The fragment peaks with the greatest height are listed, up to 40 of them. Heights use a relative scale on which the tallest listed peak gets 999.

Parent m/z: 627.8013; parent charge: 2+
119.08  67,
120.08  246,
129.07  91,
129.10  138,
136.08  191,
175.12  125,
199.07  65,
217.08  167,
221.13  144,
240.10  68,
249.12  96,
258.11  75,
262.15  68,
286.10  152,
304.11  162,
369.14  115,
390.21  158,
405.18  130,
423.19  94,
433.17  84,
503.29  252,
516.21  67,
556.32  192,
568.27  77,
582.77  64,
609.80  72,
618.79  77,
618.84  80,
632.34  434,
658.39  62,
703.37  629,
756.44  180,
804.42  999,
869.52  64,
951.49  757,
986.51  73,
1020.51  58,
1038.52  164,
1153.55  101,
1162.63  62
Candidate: TN[Deamidated]SFTAELQSR 0.98
Formula: C52H83N15O21
Monoisotopic mass: 1253.5888 Da
Intensity explained: 73%
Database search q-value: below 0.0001
Matched peaks: 175.12 (y1), 262.15 (y2), 390.21 (y3), 503.29 (y4), 632.34 (y5), 703.37 (y6), 804.42 (y7), 951.49 (y8), 1038.52 (y9), 1153.55 (y10), 217.08 (b2), 304.11 (b3), 1020.51 (y9-H2O), 568.27 (y10-H2O(2+)), 199.07 (b2-H2O), 286.10 (b3-H2O), 433.17 (b4-H2O), 618.79 (precursor-H2O(2+)), 221.13 (FT-CO internal), 249.12 (FT internal), 120.08 (F immonium)

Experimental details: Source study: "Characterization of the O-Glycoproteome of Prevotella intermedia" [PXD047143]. Biological source: Prevotella intermedia ATCC 25611 = DSM 20706. The sample: strain: ATCC 25611. The proteins were cleaved with trypsin. The peptides were measured on Orbitrap Fusion Lumos.